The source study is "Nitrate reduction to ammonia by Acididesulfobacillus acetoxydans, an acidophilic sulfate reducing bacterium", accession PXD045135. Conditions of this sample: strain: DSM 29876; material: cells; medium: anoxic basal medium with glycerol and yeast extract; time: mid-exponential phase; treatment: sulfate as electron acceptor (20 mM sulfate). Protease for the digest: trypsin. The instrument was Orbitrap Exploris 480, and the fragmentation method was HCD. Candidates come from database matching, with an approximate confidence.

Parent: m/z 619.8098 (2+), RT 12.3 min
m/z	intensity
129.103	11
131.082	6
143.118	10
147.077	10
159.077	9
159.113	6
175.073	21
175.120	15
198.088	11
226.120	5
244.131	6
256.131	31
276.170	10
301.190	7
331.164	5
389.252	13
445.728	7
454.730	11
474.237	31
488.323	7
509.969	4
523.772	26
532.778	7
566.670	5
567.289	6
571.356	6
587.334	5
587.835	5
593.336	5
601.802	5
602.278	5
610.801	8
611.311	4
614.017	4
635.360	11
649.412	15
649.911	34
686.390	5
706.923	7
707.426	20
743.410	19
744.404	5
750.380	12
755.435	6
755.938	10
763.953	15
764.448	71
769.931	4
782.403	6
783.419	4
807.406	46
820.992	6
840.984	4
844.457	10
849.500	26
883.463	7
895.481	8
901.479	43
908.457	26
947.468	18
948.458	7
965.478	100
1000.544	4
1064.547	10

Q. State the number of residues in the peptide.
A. 12 amino acid residues.

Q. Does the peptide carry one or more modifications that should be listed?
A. Yes. The peptide carries the following: oxidation on M8.

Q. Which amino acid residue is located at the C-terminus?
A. Arginine (R).

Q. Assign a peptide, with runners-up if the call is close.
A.
1. SSVGTGDM(ox)VLTR | 99%

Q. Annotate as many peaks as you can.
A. 965.478 = y9, 807.406 = y7, 901.479 = y9-CH4SO, 474.237 = y9-H2O²⁺, 256.131 = b3-H2O, 523.772 = y10-H2O²⁺, 908.457 = y8, 175.073 = b2, 743.410 = y7-CH4SO, 947.468 = y9-H2O, 175.120 = y1, 389.252 = y3, 750.380 = y6, 454.730 = y8²⁺, 635.360 = y5, 276.170 = y2, 147.077 = a2, 844.457 = y8-CH4SO, 1064.547 = y10, 159.077 = int. GT, 610.801 = p-H2O²⁺, 488.323 = y4, 948.458 = y9-NH3, 532.778 = y10²⁺, 445.728 = y8-H2O²⁺, 131.082 = int. GT-CO, 571.356 = y5-CH4SO, 244.131 = int. SVG, 567.289 = y11-H2O²⁺, 331.164 = b4, 226.120 = int. SVG-H2O, 686.390 = y6-CH4SO, 1000.544 = y10-CH4SO

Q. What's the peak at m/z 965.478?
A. You are looking at y9 at m/z 965.478, which corresponds to the last 9 residues (GTGDMVLTR), charge 1+.

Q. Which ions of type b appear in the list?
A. b2 and b4.

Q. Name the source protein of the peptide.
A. Cupin 2 conserved barrel domain protein (DEACI_2467, A0A8S0W3L0), residues 86 to 97.